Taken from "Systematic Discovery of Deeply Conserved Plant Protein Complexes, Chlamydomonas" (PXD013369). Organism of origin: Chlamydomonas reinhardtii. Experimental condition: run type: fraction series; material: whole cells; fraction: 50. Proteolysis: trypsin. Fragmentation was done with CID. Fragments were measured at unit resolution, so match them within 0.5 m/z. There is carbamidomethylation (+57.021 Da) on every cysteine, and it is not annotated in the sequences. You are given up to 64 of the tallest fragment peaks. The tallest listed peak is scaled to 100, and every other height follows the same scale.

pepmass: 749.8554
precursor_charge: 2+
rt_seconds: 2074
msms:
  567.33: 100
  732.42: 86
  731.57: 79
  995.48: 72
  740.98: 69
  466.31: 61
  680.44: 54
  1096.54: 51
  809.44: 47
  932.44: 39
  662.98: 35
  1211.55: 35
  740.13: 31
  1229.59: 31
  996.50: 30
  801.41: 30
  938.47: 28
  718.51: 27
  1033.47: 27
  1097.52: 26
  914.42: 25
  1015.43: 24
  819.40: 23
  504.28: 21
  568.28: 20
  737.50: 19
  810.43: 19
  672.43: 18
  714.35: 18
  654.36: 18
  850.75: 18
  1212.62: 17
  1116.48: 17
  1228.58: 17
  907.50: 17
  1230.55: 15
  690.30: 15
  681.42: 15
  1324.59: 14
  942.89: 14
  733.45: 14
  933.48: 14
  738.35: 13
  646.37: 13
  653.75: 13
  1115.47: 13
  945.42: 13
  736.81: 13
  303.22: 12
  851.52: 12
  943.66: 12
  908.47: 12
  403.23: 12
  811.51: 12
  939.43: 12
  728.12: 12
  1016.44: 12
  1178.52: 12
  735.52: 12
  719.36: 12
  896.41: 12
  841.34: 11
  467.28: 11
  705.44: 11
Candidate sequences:
1. SSLDTGEELTYQR: near certain, 99%
Modifications: none | Elemental formula: C62H99N17O26 | Monoisotopic mass: 1497.6947 Da | Error: +1.0 ppm | Explained intensity: 61% | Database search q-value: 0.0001 | Protein: CRAL-TRIO domain-containing protein (CHLRE_12g498800v5, A0A2K3D3F6) | Residues: 9-21 | Protein's organism: Chlamydomonas reinhardtii | Order not fixed by the main ion series: Q12-R13
Annotated peaks: y_2 (303.22) | y_3 (466.31) | y_4 (567.33) | y_5 (680.44) | y_6 (809.44) | y_7 (938.47) | y_8 (995.48) | y_9 (1096.54) | y_10 (1211.55) | y_11^2 (662.98) | b_4 (403.23) | b_5 (504.28) | b_7 (690.30) | b_8 (819.40) | b_9 (932.44) | b_10 (1033.47) | b_8-H2O (801.41) | b_9-H2O (914.42) | b_10-H2O (1015.43) | b_11-H2O (1178.52) | b_12 or y_11 (1324.59) | p-H2O^2 (740.98) | y_3+i (467.28) | y_4+i (568.28) | y_5+i (681.42) | y_6+i (810.43) | b_9+i (933.48) | y_7+i (939.43) | y_8+i (996.50) | b_10-H2O+i (1016.44) | y_9+i (1097.52) | y_10+i (1212.62)